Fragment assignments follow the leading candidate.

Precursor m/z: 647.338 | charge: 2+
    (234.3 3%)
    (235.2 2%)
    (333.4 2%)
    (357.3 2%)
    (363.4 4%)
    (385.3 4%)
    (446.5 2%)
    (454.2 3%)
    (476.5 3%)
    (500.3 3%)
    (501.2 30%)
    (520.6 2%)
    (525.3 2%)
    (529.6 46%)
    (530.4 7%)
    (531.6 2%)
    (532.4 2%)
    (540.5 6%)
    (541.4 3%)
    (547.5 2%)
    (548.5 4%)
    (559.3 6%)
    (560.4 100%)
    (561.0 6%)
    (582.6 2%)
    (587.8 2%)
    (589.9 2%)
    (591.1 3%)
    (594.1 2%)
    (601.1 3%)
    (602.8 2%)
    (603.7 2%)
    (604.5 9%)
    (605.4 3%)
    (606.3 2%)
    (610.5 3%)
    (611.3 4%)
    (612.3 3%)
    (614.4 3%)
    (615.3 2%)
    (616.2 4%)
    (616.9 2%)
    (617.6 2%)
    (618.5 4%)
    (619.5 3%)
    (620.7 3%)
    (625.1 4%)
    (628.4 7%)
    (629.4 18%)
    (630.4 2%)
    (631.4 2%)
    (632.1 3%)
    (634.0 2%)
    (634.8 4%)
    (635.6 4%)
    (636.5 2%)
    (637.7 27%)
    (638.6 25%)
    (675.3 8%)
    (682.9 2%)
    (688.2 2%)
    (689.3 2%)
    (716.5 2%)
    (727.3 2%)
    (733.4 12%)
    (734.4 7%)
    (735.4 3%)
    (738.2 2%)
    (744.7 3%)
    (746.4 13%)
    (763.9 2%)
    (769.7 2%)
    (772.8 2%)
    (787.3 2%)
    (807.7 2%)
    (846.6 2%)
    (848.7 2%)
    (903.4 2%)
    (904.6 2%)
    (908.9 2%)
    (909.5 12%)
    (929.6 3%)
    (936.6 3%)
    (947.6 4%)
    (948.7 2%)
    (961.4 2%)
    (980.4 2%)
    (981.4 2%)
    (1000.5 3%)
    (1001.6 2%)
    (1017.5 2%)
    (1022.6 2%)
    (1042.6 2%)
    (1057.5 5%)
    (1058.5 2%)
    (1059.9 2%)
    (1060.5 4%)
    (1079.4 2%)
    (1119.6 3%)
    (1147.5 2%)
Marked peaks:
234.3 → y2
560.4 → y5
675.3 → y6
746.4 → y7
909.5 → y8
385.3 → b4
734.4 → b7
1060.5 → b10
735.4 → b7 13C
Sequence: SSPLYADNLVSK (confidence 0.99)
PTMs: none; Elemental formula: C57H92N14O20; Monoisotopic mass: 1292.6612 Da; Intensity explained: 28%; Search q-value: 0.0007; Observed mass: 1292.661 Da; Residues the ladder does not order: S1-L4, N8-V10, S11-K12

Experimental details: The study covers Bathymodiolus thermophilus and Bathymodiolus azoricus. Proteins were digested with trypsin. MS2 resolution: low (0.5 m/z tolerance).